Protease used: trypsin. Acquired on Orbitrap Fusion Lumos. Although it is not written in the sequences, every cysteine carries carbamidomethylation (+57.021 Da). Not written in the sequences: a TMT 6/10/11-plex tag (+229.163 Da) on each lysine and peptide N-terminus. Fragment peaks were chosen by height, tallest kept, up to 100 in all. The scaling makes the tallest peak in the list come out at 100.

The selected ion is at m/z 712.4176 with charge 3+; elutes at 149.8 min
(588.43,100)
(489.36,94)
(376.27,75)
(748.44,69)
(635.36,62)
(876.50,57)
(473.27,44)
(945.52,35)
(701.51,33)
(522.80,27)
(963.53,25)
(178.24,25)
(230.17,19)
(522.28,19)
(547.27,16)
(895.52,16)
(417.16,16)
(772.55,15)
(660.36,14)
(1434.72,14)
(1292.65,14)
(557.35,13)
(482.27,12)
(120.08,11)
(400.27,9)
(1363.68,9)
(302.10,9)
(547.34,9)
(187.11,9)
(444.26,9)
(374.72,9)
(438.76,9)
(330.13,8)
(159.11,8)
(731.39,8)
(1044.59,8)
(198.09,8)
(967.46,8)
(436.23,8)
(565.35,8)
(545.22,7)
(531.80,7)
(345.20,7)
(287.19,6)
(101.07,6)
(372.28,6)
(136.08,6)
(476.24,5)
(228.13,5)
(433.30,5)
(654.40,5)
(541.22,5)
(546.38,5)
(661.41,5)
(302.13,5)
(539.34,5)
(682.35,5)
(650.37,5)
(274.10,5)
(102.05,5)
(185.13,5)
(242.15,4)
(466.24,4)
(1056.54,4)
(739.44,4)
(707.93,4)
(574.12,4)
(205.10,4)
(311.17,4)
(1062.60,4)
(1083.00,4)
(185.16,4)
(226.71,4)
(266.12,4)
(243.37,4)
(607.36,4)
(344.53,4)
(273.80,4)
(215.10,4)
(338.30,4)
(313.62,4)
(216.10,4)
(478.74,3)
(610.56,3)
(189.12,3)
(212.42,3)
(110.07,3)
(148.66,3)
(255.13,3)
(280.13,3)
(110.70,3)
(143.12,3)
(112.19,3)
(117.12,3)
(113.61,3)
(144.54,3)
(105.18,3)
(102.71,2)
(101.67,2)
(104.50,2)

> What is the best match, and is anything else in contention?
YEILQSVDDAAIVIK - confident, 99%

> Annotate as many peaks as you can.
y1 = 376.27, y2 = 489.36, y3 = 588.43, y4 = 701.51, y5 = 772.55, b2 = 522.28, b3 = 635.36, b4 = 748.44, b5 = 876.50, b6 = 963.53, b7 = 1062.60, b9 = 1292.65, b10 = 1363.68, b11 = 1434.72, b6-18 = 945.52, b7-18 = 1044.59, a3 = 607.36, internal SV-28 = 159.11, internal AI = 185.13, internal SV = 187.11, internal QS-18 = 198.09, internal VD = 215.10, internal QS = 216.10, internal LQ = 242.15, internal DDA = 302.10, internal SVD = 302.13, internal VDD = 330.13, internal SVDD = 417.16, immonium Q = 101.07, immonium E = 102.05, immonium Y = 136.08, whole tag = 230.17
Likely co-fragmented peptide: DVPLETDGLSDWLYQR/3 at m/z 712.70, with b2 = 444.26, y3 = 466.24, b4 = 654.40, y7 = 967.46, b8 = 1056.54